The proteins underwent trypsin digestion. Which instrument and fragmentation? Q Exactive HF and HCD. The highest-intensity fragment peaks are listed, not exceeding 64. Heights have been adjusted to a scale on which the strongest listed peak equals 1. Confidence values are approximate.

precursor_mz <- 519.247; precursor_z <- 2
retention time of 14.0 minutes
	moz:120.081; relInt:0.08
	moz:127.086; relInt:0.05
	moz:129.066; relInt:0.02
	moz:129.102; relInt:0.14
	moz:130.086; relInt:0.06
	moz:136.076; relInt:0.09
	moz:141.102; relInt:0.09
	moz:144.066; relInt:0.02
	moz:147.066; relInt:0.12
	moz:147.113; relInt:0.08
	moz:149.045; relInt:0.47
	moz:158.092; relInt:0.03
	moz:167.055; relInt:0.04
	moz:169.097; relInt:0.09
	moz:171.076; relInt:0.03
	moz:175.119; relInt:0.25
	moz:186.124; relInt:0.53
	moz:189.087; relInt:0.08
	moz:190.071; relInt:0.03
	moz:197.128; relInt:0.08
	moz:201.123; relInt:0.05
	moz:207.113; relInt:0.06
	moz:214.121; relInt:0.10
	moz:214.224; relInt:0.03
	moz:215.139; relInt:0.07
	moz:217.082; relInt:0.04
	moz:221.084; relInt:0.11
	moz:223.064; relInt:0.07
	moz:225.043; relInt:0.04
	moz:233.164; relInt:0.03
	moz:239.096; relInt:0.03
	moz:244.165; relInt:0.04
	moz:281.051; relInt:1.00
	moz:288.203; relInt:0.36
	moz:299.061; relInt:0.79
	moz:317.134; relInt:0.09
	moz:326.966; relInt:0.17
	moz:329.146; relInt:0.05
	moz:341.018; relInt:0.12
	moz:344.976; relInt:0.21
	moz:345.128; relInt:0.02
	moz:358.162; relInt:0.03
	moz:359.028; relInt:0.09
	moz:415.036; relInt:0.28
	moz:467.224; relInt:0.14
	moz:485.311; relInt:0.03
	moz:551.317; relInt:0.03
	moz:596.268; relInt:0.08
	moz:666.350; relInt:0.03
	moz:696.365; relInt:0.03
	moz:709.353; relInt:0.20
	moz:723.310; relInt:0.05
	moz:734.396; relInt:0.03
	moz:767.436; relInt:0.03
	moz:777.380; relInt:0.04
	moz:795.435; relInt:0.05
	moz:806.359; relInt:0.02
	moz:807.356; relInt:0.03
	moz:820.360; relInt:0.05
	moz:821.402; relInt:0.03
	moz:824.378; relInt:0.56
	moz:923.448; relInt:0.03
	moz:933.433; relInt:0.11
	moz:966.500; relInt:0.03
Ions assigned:
175.12 y1 +R
467.22 y3 +YE
596.27 y4 +E
709.35 y5 +L
824.38 y6 +D
923.45 y7 +V
214.12 b2 +NV
329.15 b3 +D
158.09 y1-NH3
807.36 y6-NH3
186.12 a2
358.16 int. DLE
136.08 Y immonium
Peptide matches:
1) NVDLEYER 99%
Theoretical neutral mass: 1036.4825 Da
Share of listed intensity explained: 27%
Bonds covered: 6 of 7
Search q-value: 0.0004
Order taken from the database: Y6-E7